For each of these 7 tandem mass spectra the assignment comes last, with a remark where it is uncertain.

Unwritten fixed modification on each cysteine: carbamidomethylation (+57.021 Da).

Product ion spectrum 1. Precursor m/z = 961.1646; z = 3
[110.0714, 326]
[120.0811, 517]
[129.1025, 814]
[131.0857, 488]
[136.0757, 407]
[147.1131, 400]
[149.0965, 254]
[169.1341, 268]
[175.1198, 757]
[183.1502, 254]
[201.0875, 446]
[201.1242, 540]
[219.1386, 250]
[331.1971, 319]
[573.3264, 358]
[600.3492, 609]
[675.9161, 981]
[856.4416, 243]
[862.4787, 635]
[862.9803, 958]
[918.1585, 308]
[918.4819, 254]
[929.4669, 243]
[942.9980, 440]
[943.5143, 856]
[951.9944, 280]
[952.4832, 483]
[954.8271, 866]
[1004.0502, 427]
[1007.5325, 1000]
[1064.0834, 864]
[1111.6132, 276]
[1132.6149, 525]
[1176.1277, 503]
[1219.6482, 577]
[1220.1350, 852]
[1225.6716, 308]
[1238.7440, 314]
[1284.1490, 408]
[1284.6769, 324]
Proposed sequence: EALESSHLEGELLRQEQTEVTAALAR picked at isotope +1
Probability correct: 90%
Runners-up: nothing close
PTMs: none
Measured neutral mass: 2880.472 Da (M+1 peak)
Peak annotations:
[110.0714, 326] (immonium H)
[120.0811, 517] (?)
[129.1025, 814] (?)
[131.0857, 488] (?)
[136.0757, 407] (?)
[147.1131, 400] (?)
[149.0965, 254] (?)
[169.1341, 268] (?)
[175.1198, 757] (y1)
[183.1502, 254] (?)
[201.0875, 446] (b2)
[201.1242, 540] (?)
[219.1386, 250] (?)
[331.1971, 319] (?)
[573.3264, 358] (?)
[600.3492, 609] (?)
[675.9161, 981] (?)
[856.4416, 243] (y23 3+)
[862.4787, 635] (?)
[862.9803, 958] (?)
[918.1585, 308] (?)
[918.4819, 254] (?)
[929.4669, 243] (?)
[942.9980, 440] (y17 2+)
[943.5143, 856] (?)
[951.9944, 280] (?)
[952.4832, 483] (?)
[954.8271, 866] (p-H2O 3+)
[1004.0502, 427] (?)
[1007.5325, 1000] (y18 2+)
[1064.0834, 864] (y19 2+)
[1111.6132, 276] (?)
[1132.6149, 525] (y20 2+)
[1176.1277, 503] (y21 2+)
[1219.6482, 577] (y22 2+)
[1220.1350, 852] (?)
[1225.6716, 308] (?)
[1238.7440, 314] (?)
[1284.1490, 408] (y23 2+)
[1284.6769, 324] (?)

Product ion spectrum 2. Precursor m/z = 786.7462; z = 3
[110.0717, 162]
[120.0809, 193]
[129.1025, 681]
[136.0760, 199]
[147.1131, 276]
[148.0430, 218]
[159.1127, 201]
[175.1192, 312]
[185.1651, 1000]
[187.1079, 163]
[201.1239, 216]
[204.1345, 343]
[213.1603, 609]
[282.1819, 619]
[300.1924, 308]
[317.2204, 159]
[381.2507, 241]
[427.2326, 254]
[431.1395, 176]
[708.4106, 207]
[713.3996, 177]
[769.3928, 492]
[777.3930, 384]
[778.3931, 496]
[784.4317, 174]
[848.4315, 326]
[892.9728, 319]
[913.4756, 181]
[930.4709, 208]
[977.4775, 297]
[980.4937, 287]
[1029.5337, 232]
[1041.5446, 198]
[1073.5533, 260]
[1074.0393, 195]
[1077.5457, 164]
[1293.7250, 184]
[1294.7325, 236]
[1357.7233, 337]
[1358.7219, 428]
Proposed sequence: VLSVCP[+15.9949]SNKPAIVEAGGM[+15.9949]QALGK
Probability correct: 35%
Runners-up: something else [65%]
Measured neutral mass: 2357.217 Da
Peak annotations:
[110.0717, 162] (?)
[120.0809, 193] (?)
[129.1025, 681] (y1-H2O)
[136.0760, 199] (?)
[147.1131, 276] (y1)
[148.0430, 218] (?)
[159.1127, 201] (y3 2+)
[175.1192, 312] (?)
[185.1651, 1000] (a2)
[187.1079, 163] (y2-NH3)
[201.1239, 216] (internal LS)
[204.1345, 343] (y2)
[213.1603, 609] (b2)
[282.1819, 619] (b3-H2O)
[300.1924, 308] (b3)
[317.2204, 159] (y3)
[381.2507, 241] (b4-H2O)
[427.2326, 254] (internal SNKP)
[431.1395, 176] (?)
[708.4106, 207] (?)
[713.3996, 177] (y8-CH4SO)
[769.3928, 492] (?)
[777.3930, 384] (y8)
[778.3931, 496] (?)
[784.4317, 174] (y9-CH4SO)
[848.4315, 326] (y9)
[892.9728, 319] (?)
[913.4756, 181] (y10-CH4SO)
[930.4709, 208] (?)
[977.4775, 297] (y10)
[980.4937, 287] (y19 2+)
[1029.5337, 232] (?)
[1041.5446, 198] (y21-CH4SO 2+)
[1073.5533, 260] (y21 2+)
[1074.0393, 195] (?)
[1077.5457, 164] (?)
[1293.7250, 184] (y14-CH4SO)
[1294.7325, 236] (y14-CH4SO isotope)
[1357.7233, 337] (y14)
[1358.7219, 428] (y14 isotope)

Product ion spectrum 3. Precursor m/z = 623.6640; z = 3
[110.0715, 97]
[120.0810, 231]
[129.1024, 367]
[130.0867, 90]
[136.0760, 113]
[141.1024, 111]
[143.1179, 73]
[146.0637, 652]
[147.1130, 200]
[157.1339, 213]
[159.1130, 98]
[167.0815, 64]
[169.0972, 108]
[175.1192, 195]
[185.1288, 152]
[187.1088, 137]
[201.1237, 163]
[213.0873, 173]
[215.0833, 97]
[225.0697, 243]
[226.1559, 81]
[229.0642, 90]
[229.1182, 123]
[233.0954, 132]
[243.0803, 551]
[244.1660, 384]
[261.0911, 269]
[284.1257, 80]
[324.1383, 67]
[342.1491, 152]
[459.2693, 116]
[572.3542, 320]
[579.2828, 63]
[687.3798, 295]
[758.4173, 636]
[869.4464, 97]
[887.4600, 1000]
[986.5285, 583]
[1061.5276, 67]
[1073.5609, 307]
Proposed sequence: APDVEGQGLDW[+15.9949]SLKIPK
Probability correct: 30%
Runners-up: something else [70%]
Measured neutral mass: 1867.970 Da
Peak annotations:
[110.0715, 97] (?)
[120.0810, 231] (?)
[129.1024, 367] (y1-H2O)
[130.0867, 90] (y1-NH3)
[136.0760, 113] (?)
[141.1024, 111] (a2)
[143.1179, 73] (?)
[146.0637, 652] (?)
[147.1130, 200] (y1)
[157.1339, 213] (?)
[159.1130, 98] (?)
[167.0815, 64] (?)
[169.0972, 108] (b2)
[175.1192, 195] (?)
[185.1288, 152] (?)
[187.1088, 137] (?)
[201.1237, 163] (?)
[213.0873, 173] (?)
[215.0833, 97] (?)
[225.0697, 243] (?)
[226.1559, 81] (y2-H2O)
[229.0642, 90] (?)
[229.1182, 123] (?)
[233.0954, 132] (?)
[243.0803, 551] (?)
[244.1660, 384] (y2)
[261.0911, 269] (?)
[284.1257, 80] (b3)
[324.1383, 67] (?)
[342.1491, 152] (?)
[459.2693, 116] (?)
[572.3542, 320] (?)
[579.2828, 63] (?)
[687.3798, 295] (?)
[758.4173, 636] (?)
[869.4464, 97] (?)
[887.4600, 1000] (?)
[986.5285, 583] (?)
[1061.5276, 67] (?)
[1073.5609, 307] (?)

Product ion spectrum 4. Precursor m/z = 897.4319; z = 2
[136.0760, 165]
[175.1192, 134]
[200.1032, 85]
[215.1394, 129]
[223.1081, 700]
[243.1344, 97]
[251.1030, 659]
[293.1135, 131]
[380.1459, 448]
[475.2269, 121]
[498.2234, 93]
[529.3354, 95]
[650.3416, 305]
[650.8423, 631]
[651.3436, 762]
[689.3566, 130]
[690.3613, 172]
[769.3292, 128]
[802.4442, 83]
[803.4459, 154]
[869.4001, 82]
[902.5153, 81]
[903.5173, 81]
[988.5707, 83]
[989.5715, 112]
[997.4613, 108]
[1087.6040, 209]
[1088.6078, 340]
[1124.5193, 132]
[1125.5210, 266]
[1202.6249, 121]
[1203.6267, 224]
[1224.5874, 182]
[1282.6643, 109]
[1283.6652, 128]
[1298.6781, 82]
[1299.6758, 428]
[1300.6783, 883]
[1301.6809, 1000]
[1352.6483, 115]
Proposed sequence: ELAQQVQQ[+0.9840]VAAEYCR
Probability correct: 45%
Runners-up: something else [55%]
Measured neutral mass: 1792.849 Da
Peak annotations:
[136.0760, 165] (immonium Y)
[175.1192, 134] (y1)
[200.1032, 85] (?)
[215.1394, 129] (a2)
[223.1081, 700] (?)
[243.1344, 97] (b2)
[251.1030, 659] (?)
[293.1135, 131] (?)
[380.1459, 448] (?)
[475.2269, 121] (?)
[498.2234, 93] (y3)
[529.3354, 95] (?)
[650.3416, 305] (?)
[650.8423, 631] (?)
[651.3436, 762] (b6-H2O)
[689.3566, 130] (?)
[690.3613, 172] (?)
[769.3292, 128] (y6)
[802.4442, 83] (?)
[803.4459, 154] (?)
[869.4001, 82] (?)
[902.5153, 81] (?)
[903.5173, 81] (?)
[988.5707, 83] (?)
[989.5715, 112] (?)
[997.4613, 108] (y8)
[1087.6040, 209] (?)
[1088.6078, 340] (?)
[1124.5193, 132] (?)
[1125.5210, 266] (y9)
[1202.6249, 121] (?)
[1203.6267, 224] (?)
[1224.5874, 182] (y10)
[1282.6643, 109] (?)
[1283.6652, 128] (?)
[1298.6781, 82] (?)
[1299.6758, 428] (?)
[1300.6783, 883] (?)
[1301.6809, 1000] (?)
[1352.6483, 115] (y11)

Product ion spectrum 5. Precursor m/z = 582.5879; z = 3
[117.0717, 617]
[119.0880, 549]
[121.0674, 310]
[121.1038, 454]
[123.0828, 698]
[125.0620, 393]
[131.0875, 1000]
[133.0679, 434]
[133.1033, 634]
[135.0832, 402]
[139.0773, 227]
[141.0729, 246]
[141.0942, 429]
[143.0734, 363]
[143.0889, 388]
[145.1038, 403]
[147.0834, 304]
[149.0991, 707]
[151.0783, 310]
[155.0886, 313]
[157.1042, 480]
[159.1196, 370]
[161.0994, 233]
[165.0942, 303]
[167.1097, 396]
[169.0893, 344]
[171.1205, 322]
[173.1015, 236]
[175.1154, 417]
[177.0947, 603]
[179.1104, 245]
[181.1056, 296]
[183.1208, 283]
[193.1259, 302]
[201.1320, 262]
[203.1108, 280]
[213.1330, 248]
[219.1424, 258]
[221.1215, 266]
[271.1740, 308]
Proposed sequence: FIDCGCKENCVDVK picked at isotope +2
Probability correct: 25%
Runners-up: TAGANGTSGFFCVDEGR [20%]; something else [55%]
More than one peptide fits the precursor and some of the fragments.
Measured neutral mass: 1744.742 Da (M+2 peak)
Peak annotations (best match):
[117.0717, 617] (?)
[119.0880, 549] (?)
[121.0674, 310] (?)
[121.1038, 454] (?)
[123.0828, 698] (?)
[125.0620, 393] (?)
[131.0875, 1000] (?)
[133.0679, 434] (?)
[133.1033, 634] (?)
[135.0832, 402] (?)
[139.0773, 227] (?)
[141.0729, 246] (?)
[141.0942, 429] (?)
[143.0734, 363] (?)
[143.0889, 388] (?)
[145.1038, 403] (?)
[147.0834, 304] (?)
[149.0991, 707] (?)
[151.0783, 310] (?)
[155.0886, 313] (?)
[157.1042, 480] (?)
[159.1196, 370] (?)
[161.0994, 233] (?)
[165.0942, 303] (?)
[167.1097, 396] (?)
[169.0893, 344] (?)
[171.1205, 322] (?)
[173.1015, 236] (?)
[175.1154, 417] (?)
[177.0947, 603] (?)
[179.1104, 245] (?)
[181.1056, 296] (y3 2+)
[183.1208, 283] (?)
[193.1259, 302] (?)
[201.1320, 262] (?)
[203.1108, 280] (?)
[213.1330, 248] (?)
[219.1424, 258] (?)
[221.1215, 266] (?)
[271.1740, 308] (?)

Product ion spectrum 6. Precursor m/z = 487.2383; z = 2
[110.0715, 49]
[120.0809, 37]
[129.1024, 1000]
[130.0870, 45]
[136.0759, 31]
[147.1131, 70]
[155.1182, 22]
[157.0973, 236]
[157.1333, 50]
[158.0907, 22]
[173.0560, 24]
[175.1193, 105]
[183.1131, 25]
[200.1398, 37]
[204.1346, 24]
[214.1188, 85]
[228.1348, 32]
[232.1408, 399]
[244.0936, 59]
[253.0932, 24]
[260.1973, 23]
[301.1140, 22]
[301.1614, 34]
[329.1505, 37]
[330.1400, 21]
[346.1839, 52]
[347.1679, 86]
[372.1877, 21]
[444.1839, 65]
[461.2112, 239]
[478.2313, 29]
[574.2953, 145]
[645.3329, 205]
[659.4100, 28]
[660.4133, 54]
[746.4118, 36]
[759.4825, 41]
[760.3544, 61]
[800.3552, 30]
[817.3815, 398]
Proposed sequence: GVGDAINN[+0.9840]GR
Probability correct: 99%
Runners-up: nothing close
PTMs: deamidation on N8
Measured neutral mass: 972.462 Da
Peak annotations:
[110.0715, 49] (?)
[120.0809, 37] (?)
[129.1024, 1000] (a2)
[130.0870, 45] (?)
[136.0759, 31] (?)
[147.1131, 70] (?)
[155.1182, 22] (?)
[157.0973, 236] (b2)
[157.1333, 50] (?)
[158.0907, 22] (y1-NH3)
[173.0560, 24] (internal GD)
[175.1193, 105] (y1)
[183.1131, 25] (?)
[200.1398, 37] (internal IN-CO)
[204.1346, 24] (?)
[214.1188, 85] (b3)
[228.1348, 32] (internal IN)
[232.1408, 399] (y2)
[244.0936, 59] (internal GDA)
[253.0932, 24] (?)
[260.1973, 23] (?)
[301.1140, 22] (?)
[301.1614, 34] (?)
[329.1505, 37] (?)
[330.1400, 21] (y3-NH3)
[346.1839, 52] (?)
[347.1679, 86] (y3)
[372.1877, 21] (?)
[444.1839, 65] (y4-NH3)
[461.2112, 239] (y4)
[478.2313, 29] (p-H2O 2+)
[574.2953, 145] (y5)
[645.3329, 205] (y6)
[659.4100, 28] (?)
[660.4133, 54] (?)
[746.4118, 36] (?)
[759.4825, 41] (?)
[760.3544, 61] (y7)
[800.3552, 30] (y8-NH3)
[817.3815, 398] (y8)

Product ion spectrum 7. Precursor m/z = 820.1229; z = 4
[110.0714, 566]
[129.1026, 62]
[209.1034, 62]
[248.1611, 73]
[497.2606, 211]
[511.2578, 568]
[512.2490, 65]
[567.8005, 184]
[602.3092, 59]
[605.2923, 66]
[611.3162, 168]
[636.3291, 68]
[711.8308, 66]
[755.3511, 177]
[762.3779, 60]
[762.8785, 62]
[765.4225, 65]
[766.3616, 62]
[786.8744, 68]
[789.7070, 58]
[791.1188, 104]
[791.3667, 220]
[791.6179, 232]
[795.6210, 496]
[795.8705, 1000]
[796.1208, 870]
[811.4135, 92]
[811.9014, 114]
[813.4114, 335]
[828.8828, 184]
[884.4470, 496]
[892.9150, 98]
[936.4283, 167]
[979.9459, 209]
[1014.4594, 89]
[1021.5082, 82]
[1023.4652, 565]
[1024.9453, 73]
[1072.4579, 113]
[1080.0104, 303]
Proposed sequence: RLLEGEDAHLSSSQFSS[+79.9663]GSQSSRDVTSSSR
Probability correct: 25%
Runners-up: RLLEGEDAHLSSSQFSSGS[+79.9663]QSSRDVTSSSR [25%]; RLLEGEDAHLSSSQFSSGSQSS[+79.9663]RDVTSSSR [10%]; RLLEGEDAHLSSSQFSSGSQS[+79.9663]SRDVTSSSR [10%]; something else [30%]
The site of the modification is ambiguous.
Measured neutral mass: 3276.462 Da
Peak annotations (best match):
[110.0714, 566] (immonium H)
[129.1026, 62] (?)
[209.1034, 62] (internal AH)
[248.1611, 73] (?)
[497.2606, 211] (?)
[511.2578, 568] (b9 2+)
[512.2490, 65] (?)
[567.8005, 184] (b10 2+)
[602.3092, 59] (b11-H2O 2+)
[605.2923, 66] (y11 2+)
[611.3162, 168] (b11 2+)
[636.3291, 68] (y6)
[711.8308, 66] (y14-H3PO4 2+)
[755.3511, 177] (y15-H3PO4 2+)
[762.3779, 60] (b14 2+)
[762.8785, 62] (b14 2+ isotope)
[765.4225, 65] (?)
[766.3616, 62] (?)
[786.8744, 68] (?)
[789.7070, 58] (?)
[791.1188, 104] (?)
[791.3667, 220] (?)
[791.6179, 232] (?)
[795.6210, 496] (?)
[795.8705, 1000] (?)
[796.1208, 870] (?)
[811.4135, 92] (?)
[811.9014, 114] (?)
[813.4114, 335] (b7)
[828.8828, 184] (y16-H3PO4 2+)
[884.4470, 496] (b8)
[892.9150, 98] (y17-H3PO4 2+)
[936.4283, 167] (y18-H3PO4 2+)
[979.9459, 209] (y19-H3PO4 2+)
[1014.4594, 89] (?)
[1021.5082, 82] (b9)
[1023.4652, 565] (y20-H3PO4 2+)
[1024.9453, 73] (?)
[1072.4579, 113] (y20 2+)
[1080.0104, 303] (y21-H3PO4 2+)

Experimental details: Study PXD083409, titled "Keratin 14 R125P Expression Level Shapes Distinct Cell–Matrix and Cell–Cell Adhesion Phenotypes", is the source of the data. Biological source: Homo sapiens. The proteins underwent trypsin digestion. Spectra were acquired on Q Exactive HF.